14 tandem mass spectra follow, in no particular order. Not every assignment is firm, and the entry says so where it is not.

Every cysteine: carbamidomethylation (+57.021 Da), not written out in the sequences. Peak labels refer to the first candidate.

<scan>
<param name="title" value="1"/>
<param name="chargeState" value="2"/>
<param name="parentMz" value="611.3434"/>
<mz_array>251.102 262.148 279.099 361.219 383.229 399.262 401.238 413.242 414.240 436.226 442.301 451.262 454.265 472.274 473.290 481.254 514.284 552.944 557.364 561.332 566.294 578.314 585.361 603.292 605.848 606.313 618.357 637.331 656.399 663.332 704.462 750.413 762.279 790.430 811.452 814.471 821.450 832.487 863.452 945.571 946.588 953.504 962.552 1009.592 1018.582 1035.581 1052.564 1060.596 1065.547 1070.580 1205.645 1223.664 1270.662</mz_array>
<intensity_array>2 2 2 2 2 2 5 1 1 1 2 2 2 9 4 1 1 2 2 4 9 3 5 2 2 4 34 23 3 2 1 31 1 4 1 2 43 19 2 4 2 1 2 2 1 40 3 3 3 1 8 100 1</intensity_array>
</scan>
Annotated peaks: 451.262 = y3 +YIR, 566.294 = y4 +D, 637.331 = y5 +A, 750.413 = y6 +L, 821.450 = y7 +A, 1035.581 = y8 +K(hib), 401.238 = b3 +SVK(hib), 472.274 = b4 +A, 585.361 = b5 +L, 656.399 = b6 +A, 383.229 = b3-18, 454.265 = b4-18, 557.364 = a5, 251.102 = int(DY-28), 279.099 = int(DY), 399.262 = int(K(hib)AL)
Match: SVK(hib)ALADYIR (90%)
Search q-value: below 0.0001
Organism: Mus musculus

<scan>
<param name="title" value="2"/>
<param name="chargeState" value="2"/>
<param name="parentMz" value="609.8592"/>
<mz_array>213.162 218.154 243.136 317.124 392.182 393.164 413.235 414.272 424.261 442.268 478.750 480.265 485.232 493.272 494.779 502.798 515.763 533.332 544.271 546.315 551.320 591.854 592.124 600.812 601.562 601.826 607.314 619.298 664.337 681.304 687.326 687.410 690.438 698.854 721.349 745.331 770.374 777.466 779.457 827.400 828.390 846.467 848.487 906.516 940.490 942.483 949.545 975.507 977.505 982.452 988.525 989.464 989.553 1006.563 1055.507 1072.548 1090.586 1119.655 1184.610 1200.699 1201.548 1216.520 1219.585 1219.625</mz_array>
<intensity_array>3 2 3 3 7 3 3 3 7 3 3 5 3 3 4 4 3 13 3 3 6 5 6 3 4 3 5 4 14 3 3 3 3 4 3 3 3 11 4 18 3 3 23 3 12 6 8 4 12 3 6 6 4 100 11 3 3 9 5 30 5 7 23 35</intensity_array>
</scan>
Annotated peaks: 218.154 = y2 +AK, 533.332 = y4 +K(hib)T, 777.466 = y6 +MI, 848.487 = y7 +A, 949.545 = y8 +T, 1006.563 = y9 +G, 1119.655 = y10 +I, 213.162 = b2 +VI, 442.268 = b5 +GTA, 989.553 = y9-17, 494.779 = y9-18^2, 551.320 = y10-18^2, 424.261 = b5-18, 414.272 = a5
Match: VIGTAMIK(hib)TAK (80%); alternatively VIGTAMIKTAK(hib) (10%)
Organism: Mus musculus

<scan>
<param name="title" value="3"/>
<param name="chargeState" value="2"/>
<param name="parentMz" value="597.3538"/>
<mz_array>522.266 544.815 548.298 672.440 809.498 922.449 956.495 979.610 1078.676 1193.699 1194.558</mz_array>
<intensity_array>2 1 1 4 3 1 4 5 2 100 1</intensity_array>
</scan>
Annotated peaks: 672.440 = y5, 809.498 = y6 +H, 979.610 = y8 +GL, 1078.676 = y9 +V, 522.266 = b5, 1193.699 = parent
Match: DVGLHIK(hib)AVR (35%); alternatively anything else (65%)

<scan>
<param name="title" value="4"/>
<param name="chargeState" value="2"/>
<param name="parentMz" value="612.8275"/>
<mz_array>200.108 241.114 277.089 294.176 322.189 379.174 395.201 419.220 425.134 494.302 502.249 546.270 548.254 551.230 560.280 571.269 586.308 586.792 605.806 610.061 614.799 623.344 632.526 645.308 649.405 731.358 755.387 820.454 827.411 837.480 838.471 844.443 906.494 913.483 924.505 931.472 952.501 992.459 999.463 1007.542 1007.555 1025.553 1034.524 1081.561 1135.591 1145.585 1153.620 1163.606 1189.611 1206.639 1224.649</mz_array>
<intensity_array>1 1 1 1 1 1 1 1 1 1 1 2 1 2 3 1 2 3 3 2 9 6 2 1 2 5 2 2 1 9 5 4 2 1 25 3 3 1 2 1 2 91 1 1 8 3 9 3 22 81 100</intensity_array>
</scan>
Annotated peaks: 294.176 = y2 +FK, 494.302 = y4 +LS, 623.344 = y5 +E, 837.480 = y6 +K(hib), 924.505 = y7 +S, 1025.553 = y8 +T, 1153.620 = y9 +Q, 731.358 = b6, 844.443 = b7 +L, 931.472 = b8 +S, 820.454 = y6-17, 906.494 = y7-18, 1007.542 = y8-18, 1135.591 = y9-18, 827.411 = b7-17, 1224.649 = parent
Match: AQTSK(hib)ELSFK (90%)
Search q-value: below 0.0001
Organism: Mus musculus

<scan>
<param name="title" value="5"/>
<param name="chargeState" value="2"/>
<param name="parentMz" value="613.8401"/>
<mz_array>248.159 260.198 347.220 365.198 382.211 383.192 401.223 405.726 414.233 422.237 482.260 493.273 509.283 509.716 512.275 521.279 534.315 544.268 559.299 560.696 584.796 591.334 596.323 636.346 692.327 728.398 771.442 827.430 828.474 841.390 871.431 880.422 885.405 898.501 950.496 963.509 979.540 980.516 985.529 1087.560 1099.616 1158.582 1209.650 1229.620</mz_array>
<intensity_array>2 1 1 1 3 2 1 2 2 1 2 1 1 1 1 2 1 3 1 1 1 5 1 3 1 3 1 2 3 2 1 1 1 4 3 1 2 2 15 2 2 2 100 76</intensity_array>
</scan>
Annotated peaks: 248.159 = y2 +TK, 591.334 = y4 +K(hib)E, 728.398 = y5 +H, 414.233 = y6^2 +V, 898.501 = y7 +A, 985.529 = y8 +S, 493.273 = y8^2, 636.346 = b6, 405.726 = y6-17^2, 382.211 = b4-18, 383.192 = b4-17, 482.260 = b5-17
Match: QISAVHK(hib)ETK (80%); alternatively QISAVHKETK(hib) (5%)
Organism: Mus musculus

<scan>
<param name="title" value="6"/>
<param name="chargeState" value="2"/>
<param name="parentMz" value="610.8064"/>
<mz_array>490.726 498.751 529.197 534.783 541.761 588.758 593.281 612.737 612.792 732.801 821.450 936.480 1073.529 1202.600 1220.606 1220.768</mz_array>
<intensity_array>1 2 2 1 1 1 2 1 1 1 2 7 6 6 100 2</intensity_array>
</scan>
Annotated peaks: 821.450 = y6, 936.480 = y7 +D, 1073.529 = y8 +H, 529.197 = b4, 1220.606 = parent
Match: FHDEVGK(hib)FR (35%); alternatively anything else (65%)

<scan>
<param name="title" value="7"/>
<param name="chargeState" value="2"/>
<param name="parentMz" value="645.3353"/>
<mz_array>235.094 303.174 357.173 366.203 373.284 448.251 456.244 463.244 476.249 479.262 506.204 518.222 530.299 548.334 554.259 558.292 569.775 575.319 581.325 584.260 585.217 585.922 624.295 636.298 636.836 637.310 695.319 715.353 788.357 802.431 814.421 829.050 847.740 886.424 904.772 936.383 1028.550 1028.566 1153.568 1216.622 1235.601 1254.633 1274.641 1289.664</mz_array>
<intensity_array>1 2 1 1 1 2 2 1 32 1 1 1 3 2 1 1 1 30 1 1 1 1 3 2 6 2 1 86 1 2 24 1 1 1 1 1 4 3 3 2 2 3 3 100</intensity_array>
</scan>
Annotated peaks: 303.174 = y2 +QR, 715.353 = y5 +PEW, 814.421 = y6 +V, 1028.550 = y7 +K(hib), 476.249 = b3 +FNK(hib), 575.319 = b4 +V, 558.292 = b4-17, 448.251 = a3, 1289.664 = parent
Match: FNK(hib)VPEWQR (90%)
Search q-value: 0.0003
Organism: Mus musculus

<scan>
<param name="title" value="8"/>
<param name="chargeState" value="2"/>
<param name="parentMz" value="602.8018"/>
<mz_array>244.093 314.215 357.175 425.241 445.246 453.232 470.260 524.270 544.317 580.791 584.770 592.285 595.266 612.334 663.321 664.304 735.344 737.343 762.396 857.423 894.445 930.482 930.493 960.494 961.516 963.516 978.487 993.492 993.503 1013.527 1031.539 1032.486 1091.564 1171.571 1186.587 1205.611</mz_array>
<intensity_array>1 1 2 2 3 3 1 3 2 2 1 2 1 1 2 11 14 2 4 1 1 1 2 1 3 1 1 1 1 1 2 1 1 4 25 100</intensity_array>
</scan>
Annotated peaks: 664.304 = y4, 735.344 = y5 +A, 961.516 = y7 +LL, 244.093 = b2 +QD, 357.175 = b3 +L, 470.260 = b4 +L, 453.232 = b4-17, 524.270 = b5-17
Match: QDLLAK(hib)CDR (90%)
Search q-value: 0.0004
Organism: Mus musculus

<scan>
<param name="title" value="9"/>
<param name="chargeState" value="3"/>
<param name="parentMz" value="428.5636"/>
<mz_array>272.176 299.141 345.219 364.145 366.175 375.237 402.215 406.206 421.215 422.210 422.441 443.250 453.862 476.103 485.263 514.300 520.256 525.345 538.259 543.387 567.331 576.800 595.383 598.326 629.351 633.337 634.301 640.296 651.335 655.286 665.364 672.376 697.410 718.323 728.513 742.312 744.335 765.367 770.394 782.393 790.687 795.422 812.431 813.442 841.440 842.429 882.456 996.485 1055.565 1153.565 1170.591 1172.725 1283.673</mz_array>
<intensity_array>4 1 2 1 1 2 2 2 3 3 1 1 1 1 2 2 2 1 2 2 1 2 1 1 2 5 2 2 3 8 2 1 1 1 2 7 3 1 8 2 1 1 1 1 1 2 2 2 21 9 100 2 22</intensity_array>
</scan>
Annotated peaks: 520.256 = y4, 633.337 = y5 +L, 770.394 = y6 +H, 841.440 = y7 +A, 421.215 = y7^2, 1055.565 = y8 +K(hib), 1170.591 = y9 +D, 443.250 = b3 +IDK(hib), 651.335 = b5 +AH, 1153.565 = y9-17, 576.800 = y9-18^2, 1283.673 = parent, 538.259 = int(DK(hib)AH)
Match: IDK(hib)AHLMVDR (90%)
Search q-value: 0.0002
Organism: Mus musculus

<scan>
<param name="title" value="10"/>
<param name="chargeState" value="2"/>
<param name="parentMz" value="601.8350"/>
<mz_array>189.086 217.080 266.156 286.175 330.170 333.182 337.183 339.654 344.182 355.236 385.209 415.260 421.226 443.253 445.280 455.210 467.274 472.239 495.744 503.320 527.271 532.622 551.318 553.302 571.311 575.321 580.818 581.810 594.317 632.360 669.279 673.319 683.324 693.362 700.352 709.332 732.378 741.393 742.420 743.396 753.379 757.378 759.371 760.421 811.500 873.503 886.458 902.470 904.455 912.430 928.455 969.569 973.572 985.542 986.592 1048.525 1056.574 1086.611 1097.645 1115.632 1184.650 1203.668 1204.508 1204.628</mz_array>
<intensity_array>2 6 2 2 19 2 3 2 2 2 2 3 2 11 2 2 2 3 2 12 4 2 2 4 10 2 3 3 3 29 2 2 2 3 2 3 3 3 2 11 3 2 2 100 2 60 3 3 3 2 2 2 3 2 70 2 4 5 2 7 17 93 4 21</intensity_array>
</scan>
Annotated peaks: 503.320 = y4, 632.360 = y5 +E, 760.421 = y6 +Q, 873.503 = y7 +L, 986.592 = y8 +L, 1115.632 = y9 +E, 217.080 = b2 +SE, 330.170 = b3 +L, 443.253 = b4 +L, 571.311 = b5 +Q, 700.352 = b6 +E, 1056.574 = b9 +K(hib)AA, 742.420 = y6-18, 743.396 = y6-17, 969.569 = y8-17, 553.302 = b5-18, 683.324 = b6-17, 189.086 = a2, 286.175 = int(K(hib)A), 344.182 = int(EK(hib)), 355.236 = int(LLQ), 472.239 = int(QEK(hib))
Match: SELLQEK(hib)AAK (80%); alternatively SELLQEKAAK(hib) (5%)
Organism: Mus musculus

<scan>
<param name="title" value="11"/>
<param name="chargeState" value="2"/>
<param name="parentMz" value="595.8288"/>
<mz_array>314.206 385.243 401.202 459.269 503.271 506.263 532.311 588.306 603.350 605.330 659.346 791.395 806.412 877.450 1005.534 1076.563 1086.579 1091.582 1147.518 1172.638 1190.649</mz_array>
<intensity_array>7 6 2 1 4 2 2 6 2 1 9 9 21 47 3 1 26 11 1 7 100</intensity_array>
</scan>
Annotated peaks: 459.269 = y4, 588.306 = y5 +E, 659.346 = y6 +A, 806.412 = y7 +F, 877.450 = y8 +A, 1091.582 = y9 +K(hib), 314.206 = b2 +VK(hib), 385.243 = b3 +A, 532.311 = b4 +F, 603.350 = b5 +A, 1190.649 = parent
Match: VK(hib)AFAENLGR (85%); alternatively anything else (15%)
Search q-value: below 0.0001
Organism: Mus musculus

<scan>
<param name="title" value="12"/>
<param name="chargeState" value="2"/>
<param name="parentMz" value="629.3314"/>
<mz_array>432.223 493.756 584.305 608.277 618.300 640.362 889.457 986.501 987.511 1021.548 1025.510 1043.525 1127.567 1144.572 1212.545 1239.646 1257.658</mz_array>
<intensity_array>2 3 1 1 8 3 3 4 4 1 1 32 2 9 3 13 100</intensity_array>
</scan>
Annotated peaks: 432.223 = y4, 618.300 = y5 +W, 889.457 = y7 +GK(hib), 986.501 = y8 +P, 493.756 = y8^2, 1043.525 = y9 +G, 1144.572 = y10 +T, 640.362 = b6, 1025.510 = y9-18, 1257.658 = parent, 987.511 = y8 isotope
Match: LTGPGK(hib)WEGAR (90%)
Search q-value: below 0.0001
Organism: Mus musculus

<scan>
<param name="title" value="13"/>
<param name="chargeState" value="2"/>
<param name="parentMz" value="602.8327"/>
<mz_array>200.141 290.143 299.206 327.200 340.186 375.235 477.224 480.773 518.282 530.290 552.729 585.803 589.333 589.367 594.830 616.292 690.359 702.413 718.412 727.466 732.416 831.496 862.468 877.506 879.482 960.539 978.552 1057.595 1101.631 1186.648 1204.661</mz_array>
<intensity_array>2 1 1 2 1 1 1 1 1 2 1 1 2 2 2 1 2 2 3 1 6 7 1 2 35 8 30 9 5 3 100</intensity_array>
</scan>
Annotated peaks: 375.235 = y3 +SLR, 589.367 = y4 +K(hib), 718.412 = y5 +E, 831.496 = y6 +L, 960.539 = y7 +E, 480.773 = y7^2, 1057.595 = y8 +P, 1204.661 = parent
Match: FPELEK(hib)SLR (40%); alternatively anything else (60%)

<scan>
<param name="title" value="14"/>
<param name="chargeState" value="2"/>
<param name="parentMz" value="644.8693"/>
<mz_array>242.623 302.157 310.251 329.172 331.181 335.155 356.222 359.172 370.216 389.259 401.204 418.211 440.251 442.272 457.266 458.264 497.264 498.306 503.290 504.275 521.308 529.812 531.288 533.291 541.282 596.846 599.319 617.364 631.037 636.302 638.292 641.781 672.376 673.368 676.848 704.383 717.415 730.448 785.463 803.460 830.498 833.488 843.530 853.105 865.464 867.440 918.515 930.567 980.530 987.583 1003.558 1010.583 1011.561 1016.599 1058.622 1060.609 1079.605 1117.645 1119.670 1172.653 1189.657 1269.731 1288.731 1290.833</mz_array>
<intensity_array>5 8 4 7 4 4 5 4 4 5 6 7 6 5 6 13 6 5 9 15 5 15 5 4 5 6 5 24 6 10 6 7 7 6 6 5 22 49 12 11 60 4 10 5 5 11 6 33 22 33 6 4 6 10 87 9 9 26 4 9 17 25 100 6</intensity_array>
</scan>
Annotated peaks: 504.275 = y3 +DK(hib)R, 617.364 = y4 +L, 730.448 = y5 +L, 843.530 = y6 +L, 930.567 = y7 +S, 987.583 = y8 +G, 1058.622 = y9 +A, 529.812 = y9^2, 1189.657 = y10 +M, 302.157 = b3 +VMA, 359.172 = b4 +G, 672.376 = b7 +SLL, 785.463 = b8 +L, 457.266 = y7-17^2, 521.308 = y9-17^2, 1172.653 = y10-17, 541.282 = b6-18, 331.181 = a4, 1288.731 = parent
Match: VMAGSLLLDK(hib)R (90%)
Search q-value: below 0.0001
Organism: Mus musculus

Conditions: Species sampled: Mus musculus. The peptides result from digestion with trypsin. Recorded on timsTOF Pro. Multiply charged fragments may be listed at their singly charged m/z, since the data were charge-deconvoluted.